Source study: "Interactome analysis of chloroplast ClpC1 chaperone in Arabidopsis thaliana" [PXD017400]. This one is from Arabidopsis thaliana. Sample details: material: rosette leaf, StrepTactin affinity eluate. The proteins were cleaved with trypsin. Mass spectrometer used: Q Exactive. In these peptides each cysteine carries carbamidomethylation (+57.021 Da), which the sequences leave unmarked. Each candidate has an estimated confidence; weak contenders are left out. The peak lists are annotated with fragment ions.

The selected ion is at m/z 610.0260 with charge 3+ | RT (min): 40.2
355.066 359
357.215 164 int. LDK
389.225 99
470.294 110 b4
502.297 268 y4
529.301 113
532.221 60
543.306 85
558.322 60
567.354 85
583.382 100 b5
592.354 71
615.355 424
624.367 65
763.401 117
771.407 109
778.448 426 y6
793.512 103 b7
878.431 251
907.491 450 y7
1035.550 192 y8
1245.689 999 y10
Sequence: LLDKIPLQEYLLDVR, probability 0.90
Chemical formula: C85H142N20O24 | Precursor error: +3.1 ppm | Intensity explained: 60% | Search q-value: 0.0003 | Residues whose order the peaks leave open: L1-K4, P6-L7, Y10-L11, L12-R15